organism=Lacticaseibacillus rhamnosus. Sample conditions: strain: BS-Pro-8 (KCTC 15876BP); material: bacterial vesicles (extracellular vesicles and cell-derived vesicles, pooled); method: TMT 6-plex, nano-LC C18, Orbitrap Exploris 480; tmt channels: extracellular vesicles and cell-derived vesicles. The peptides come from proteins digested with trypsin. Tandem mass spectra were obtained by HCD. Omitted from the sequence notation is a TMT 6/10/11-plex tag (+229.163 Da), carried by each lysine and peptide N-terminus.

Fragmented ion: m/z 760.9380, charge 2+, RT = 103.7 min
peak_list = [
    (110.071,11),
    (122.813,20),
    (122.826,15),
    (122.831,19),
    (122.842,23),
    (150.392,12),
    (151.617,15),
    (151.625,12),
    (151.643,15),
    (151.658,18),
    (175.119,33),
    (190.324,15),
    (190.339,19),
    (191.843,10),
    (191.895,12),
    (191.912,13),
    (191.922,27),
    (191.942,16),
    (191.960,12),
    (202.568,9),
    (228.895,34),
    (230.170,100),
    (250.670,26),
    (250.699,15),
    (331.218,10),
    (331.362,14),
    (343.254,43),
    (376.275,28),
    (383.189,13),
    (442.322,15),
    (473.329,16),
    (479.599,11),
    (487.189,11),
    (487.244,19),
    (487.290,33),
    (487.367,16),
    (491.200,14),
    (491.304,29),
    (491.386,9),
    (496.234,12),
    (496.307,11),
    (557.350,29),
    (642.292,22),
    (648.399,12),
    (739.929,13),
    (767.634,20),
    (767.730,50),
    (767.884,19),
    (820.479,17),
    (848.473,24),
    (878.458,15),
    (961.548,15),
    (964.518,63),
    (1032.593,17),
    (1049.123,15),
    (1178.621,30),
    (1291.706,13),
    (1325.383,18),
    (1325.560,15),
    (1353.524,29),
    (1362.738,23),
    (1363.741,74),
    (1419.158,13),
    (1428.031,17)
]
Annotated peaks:
y1	175.119
y10	964.518
y12	1178.621
b1	343.254
b2	442.322
b3	557.350
b6	848.473
b7	961.548
b8	1032.593
a6	820.479
intact tag	230.170
Peptide candidates: {"IVDGYAIAGGVTR": "99%"}
Molecular formula: C65[13C]4H114N17[15N]O20 | Calculated monoisotopic mass: 1519.8561 Da | Protein match: Permease IIC component (celB, A0A508YSW4) | Position in protein: 151-163 | Order not fixed by the main ion series: G4-A6, G9-T12